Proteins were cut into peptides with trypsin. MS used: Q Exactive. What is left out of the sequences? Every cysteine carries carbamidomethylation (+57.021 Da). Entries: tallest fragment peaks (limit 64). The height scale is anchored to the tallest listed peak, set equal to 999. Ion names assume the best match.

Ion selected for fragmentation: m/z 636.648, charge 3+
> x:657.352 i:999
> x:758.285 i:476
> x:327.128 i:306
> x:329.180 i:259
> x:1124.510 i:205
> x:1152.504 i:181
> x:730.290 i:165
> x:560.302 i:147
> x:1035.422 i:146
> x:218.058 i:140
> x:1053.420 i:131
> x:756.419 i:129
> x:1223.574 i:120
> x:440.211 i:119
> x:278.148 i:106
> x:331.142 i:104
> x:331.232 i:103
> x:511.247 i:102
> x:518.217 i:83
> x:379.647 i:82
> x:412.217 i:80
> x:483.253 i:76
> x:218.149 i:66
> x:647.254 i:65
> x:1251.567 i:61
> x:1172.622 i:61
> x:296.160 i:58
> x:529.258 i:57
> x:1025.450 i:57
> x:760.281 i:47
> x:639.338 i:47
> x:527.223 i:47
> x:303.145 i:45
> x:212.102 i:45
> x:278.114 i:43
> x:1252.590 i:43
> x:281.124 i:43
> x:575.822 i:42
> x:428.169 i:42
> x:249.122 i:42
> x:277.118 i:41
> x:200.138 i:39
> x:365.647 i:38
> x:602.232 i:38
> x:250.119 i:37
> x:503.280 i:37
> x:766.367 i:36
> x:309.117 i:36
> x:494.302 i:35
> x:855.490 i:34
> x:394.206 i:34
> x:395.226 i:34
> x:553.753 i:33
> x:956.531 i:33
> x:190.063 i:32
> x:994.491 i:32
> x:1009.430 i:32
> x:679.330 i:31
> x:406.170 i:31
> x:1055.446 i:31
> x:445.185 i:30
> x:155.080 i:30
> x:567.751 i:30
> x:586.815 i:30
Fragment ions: no assignments
Rank 1: none found
Observed mass: 1906.922 Da